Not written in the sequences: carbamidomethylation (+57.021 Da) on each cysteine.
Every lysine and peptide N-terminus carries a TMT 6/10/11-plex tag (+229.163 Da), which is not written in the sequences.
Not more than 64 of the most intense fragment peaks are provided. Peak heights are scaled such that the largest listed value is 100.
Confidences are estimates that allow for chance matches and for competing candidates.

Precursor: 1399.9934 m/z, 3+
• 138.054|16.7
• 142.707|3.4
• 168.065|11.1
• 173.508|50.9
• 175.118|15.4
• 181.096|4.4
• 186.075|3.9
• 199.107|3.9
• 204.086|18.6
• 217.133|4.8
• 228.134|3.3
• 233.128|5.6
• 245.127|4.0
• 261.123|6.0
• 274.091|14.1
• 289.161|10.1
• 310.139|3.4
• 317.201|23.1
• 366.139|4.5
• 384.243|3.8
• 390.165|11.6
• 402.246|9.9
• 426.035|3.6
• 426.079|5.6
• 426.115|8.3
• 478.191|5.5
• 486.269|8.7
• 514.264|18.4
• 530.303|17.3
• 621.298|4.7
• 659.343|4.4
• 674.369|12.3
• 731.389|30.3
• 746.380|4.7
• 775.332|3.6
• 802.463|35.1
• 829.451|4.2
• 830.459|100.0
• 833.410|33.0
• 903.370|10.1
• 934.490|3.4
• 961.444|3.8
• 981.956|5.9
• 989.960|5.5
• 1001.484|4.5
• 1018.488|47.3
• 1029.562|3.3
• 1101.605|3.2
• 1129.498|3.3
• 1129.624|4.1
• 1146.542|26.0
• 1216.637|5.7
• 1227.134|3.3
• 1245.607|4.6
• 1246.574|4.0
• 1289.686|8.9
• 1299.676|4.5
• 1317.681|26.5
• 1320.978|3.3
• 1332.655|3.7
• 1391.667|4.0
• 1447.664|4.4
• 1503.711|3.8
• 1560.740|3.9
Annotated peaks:
175.118  y(1)
181.096  internal PT-H2O
199.107  internal PT
217.133  internal PF-CO
228.134  internal VQ
233.128  internal PY-CO
245.127  internal PF
261.123  internal PY
289.161  y(2)
317.201  b(1)
390.165  internal PYE
402.246  y(3)
514.264  internal PPYGV
530.303  y(4)
659.343  y(5)
674.369  b(4)
731.389  b(5)
746.380  y(6)
802.463  a(6)
830.459  b(6)
833.410  y(7)
989.960  y(20) 2+
1018.488  y(9)
1146.542  y(10)
1216.637  b(10)
1245.607  y(11)
1246.574  y(25) 2+
1289.686  a(11)
1299.676  b(11)-H2O
1317.681  b(11)
1332.655  y(12)
1503.711  y(15)
1560.740  y(16)
Match: SPPYGVPTTSTPYEGPTEEPFSSGGGGSVQGQSSEQLNR
P(correct): 99%
Other possibilities: n/a
Mods: only the fixed ones
Elemental formula: C177[13C]4H274N47[15N]O67
Calculated monoisotopic mass: 4196.9613 Da
Cleavages seen: 21 of 38
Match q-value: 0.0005
From protein: Mitochondrial outer membrane protein SLC25A46 (SLC25A46, Q96AG3)
Location: 61-99
Measured neutral mass: 4196.958 Da
Residues the ladder does not order: P2-Y4, P7-S10, P12-E14, G15-E19, P20-S23, G31-Q32

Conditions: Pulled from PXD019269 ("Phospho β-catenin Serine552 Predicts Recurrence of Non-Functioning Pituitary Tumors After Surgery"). The sample was prepared from Homo sapiens. Sample conditions: material: pituitary tumour tissue; clinical group: non-functioning pituitary tumour; extract: TiO2 phosphopeptide enrichment; tmt channels: non-invasive/non-recurrent (126), invasive (127, 129), recurrent (130); fraction: bRPLC fraction 12. Enzyme: trypsin. Spectra were acquired by HCD fragmentation; the instrument was LTQ Orbitrap.